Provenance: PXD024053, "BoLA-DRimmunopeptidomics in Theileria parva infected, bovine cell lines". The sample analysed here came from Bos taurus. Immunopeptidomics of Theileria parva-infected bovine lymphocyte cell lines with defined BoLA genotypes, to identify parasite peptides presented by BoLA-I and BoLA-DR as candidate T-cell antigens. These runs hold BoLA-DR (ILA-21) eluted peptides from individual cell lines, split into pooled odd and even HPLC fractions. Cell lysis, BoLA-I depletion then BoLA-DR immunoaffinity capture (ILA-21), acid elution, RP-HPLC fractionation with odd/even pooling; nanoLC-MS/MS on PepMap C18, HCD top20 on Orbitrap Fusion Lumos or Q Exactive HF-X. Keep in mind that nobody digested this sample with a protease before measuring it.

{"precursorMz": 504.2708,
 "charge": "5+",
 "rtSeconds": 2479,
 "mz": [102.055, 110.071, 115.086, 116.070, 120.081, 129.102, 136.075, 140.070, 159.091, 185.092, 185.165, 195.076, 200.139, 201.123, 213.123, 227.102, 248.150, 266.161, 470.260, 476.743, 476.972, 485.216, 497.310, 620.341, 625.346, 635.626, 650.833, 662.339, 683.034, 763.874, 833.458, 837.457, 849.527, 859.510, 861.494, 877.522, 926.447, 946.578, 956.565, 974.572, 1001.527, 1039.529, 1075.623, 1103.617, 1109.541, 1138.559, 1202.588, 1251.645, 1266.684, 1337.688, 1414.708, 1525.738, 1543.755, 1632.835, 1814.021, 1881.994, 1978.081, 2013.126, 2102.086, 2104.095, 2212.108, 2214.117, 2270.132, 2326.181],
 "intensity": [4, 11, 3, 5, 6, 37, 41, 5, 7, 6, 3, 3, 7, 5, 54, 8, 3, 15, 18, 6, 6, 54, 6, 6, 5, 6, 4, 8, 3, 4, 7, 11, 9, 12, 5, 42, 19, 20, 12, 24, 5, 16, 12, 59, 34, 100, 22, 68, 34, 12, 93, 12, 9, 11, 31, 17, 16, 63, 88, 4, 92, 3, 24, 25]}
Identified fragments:
* 116.070 = y1 +P
* 213.123 = y2 +P
* 837.457 = y7
* 476.743 = y8 2+ +D
* 1138.559 = y9 +W
* 1251.645 = y10 +L
* 1414.708 = y11 +Y
* 1543.755 = y12 +E
* 266.161 = b2 +HK
* 877.522 = b8
* 974.572 = b9 +P
* 1103.617 = b10 +E
* 1266.684 = b11 +Y
* 1525.738 = y12-H2O
* 248.150 = b2-H2O
* 859.510 = b8-H2O
* 956.565 = b9-H2O
* 849.527 = a8
* 946.578 = a9
* 1075.623 = a10
* 185.092 = int. PS
* 201.123 = int. LS
* 227.102 = int. PE
* 102.055 = E immonium
* 110.071 = H immonium
* 136.075 = Y immonium
* 159.091 = W immonium
Proposed sequence: HKPSKVLSPEYLWDDRKPQPP
Probability correct: 0.98
PTMs: none; Chemical formula: C116H177N31O32; Species: Bos taurus; Measured neutral mass: 2516.318 Da; Order not shown by the fragments: H1-K2, P3-S8, D15-Q19